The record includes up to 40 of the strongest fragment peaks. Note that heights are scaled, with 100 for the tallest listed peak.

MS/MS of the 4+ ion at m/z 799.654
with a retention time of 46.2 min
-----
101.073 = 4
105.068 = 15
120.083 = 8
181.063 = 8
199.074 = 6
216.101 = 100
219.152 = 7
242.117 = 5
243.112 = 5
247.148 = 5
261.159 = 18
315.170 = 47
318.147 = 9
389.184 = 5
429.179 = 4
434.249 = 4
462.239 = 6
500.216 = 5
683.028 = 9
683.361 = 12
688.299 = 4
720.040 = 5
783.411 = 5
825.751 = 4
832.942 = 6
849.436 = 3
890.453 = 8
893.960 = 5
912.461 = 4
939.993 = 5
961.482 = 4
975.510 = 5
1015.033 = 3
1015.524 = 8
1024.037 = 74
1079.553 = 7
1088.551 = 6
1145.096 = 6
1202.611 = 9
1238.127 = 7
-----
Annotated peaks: 101.073 (immonium Q), 120.083 (immonium F), 199.074 (b2-NH3), 216.101 (b2), 219.152 (VF-CO internal), 243.112 (NQ internal), 247.148 (VF internal), 261.159 (y2), 315.170 (b3), 429.179 (ADNQ internal), 434.249 (a4), 462.239 (b4), 683.028 (y19(3+)), 683.361 (y19(3+) isotope), 783.411 (y14(2+)), 825.751 (y23(3+)), 832.942 (y15(2+)), 849.436 (y24(3+)), 890.453 (y16(2+)), 939.993 (y17(2+)), 975.510 (y18(2+)), 1015.033 (y19-H2O(2+)), 1015.524 (y19-NH3(2+)), 1024.037 (y19(2+)), 1079.553 (y20-NH3(2+)), 1145.096 (y21(2+)), 1202.611 (y22(2+)), 1238.127 (y23(2+))
Best match: SQVFSTAADNQPAVDVHVLQGERPMAADNK
Estimated confidence: 90%
Modified residues: none; Calculated mass: 3194.5415 Da; Backbone bonds with an ion: 14 of 29; Precursor neutral mass: 3194.587 Da; Residues whose order the peaks leave open: S1-Q2, S5-T6, N10-Q11, H17-D28, N29-K30

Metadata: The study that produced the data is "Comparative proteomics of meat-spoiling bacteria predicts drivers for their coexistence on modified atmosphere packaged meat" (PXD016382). Recorded for this sample: material: bacterial cells; medium: meat simulation medium; time: exponential growth phase. Protein digestion was performed with trypsin. Fragmentation was carried out by HCD, with Q Exactive HF-X as the instrument.